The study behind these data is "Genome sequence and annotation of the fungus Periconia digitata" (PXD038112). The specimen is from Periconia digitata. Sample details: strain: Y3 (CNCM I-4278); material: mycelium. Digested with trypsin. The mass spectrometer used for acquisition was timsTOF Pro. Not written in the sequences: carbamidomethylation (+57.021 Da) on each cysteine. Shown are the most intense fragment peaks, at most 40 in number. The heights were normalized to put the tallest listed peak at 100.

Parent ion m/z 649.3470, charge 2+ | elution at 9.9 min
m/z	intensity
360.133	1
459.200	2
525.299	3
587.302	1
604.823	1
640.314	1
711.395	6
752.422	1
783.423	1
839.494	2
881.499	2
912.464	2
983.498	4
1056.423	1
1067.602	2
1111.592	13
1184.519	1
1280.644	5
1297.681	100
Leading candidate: TEEVKPVEAKPA [high, 99%]
Formula: C57H96N14O20
Error: -10.1 ppm
Intensity explained: 26%
Bond coverage: 9 of 11
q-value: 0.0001
Protein's organism: Periconia digitata
Residues the ladder does not order: T1-E2, P6-V7
Fragment matches:
m/z 711.395: y7
m/z 839.494: y8
m/z 1067.602: y10
m/z 360.133: b3
m/z 459.200: b4
m/z 587.302: b5
m/z 783.423: b7
m/z 912.464: b8
m/z 983.498: b9
m/z 1111.592: b10
m/z 604.823: b11++
m/z 525.299: y10-H2O++